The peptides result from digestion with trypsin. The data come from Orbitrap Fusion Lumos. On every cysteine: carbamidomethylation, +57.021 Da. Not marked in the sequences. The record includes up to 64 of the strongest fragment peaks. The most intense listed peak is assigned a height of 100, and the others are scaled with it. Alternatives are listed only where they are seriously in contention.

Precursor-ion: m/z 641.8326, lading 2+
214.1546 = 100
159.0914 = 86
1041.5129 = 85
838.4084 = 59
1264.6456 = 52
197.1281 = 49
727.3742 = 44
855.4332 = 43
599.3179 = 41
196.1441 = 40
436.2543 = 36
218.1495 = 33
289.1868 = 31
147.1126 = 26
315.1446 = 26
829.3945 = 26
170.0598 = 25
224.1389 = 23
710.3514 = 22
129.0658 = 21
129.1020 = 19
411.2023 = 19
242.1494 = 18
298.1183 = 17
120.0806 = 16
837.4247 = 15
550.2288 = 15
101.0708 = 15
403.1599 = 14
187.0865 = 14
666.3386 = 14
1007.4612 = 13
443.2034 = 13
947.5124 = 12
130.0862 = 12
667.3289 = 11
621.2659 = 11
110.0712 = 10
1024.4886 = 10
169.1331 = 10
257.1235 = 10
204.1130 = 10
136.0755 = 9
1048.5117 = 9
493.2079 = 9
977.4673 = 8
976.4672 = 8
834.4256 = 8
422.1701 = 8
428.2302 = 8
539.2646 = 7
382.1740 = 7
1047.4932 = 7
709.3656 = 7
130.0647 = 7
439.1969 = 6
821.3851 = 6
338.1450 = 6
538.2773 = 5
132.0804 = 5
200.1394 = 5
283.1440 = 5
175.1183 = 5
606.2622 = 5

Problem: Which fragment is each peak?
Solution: y1+ (147.1126) | y2+ (218.1495) | y3+ (289.1868) | y4+ (436.2543) | y5+ (599.3179) | y6+ (727.3742) | y7+ (855.4332) | y8+ (1041.5129) | b2+ (242.1494) | b3+ (428.2302) | y1-H2O+ (129.1020) | y1-NH3+ (130.0862) | y2-H2O+ (200.1394) | y6-NH3+ (710.3514) | y7-NH3+ (838.4084) | y8-NH3+ (1024.4886) | b2-H2O+ (224.1389) | b3-NH3+ (411.2023) | b4-H2O+ (538.2773) | b4-NH3+ (539.2646) | b5-H2O+ (666.3386) | b6-H2O+ (829.3945) | b7-H2O+ (976.4672) | b8-H2O+ (1047.4932) | a1+ (101.0708) | a2+ (214.1546) | internal QQ (257.1235) | internal WQ (315.1446) | internal YFA (382.1740) | internal QYF (439.1969) | internal WQQ (443.2034) | internal WQQY (606.2622) | imm F (120.0806) | imm Y (136.0755) | imm W (159.0914) | b7-H2O+ isotope (977.4673)

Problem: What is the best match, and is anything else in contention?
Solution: QIWQQYFAAK (very high)

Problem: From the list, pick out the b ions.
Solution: b2 and b3.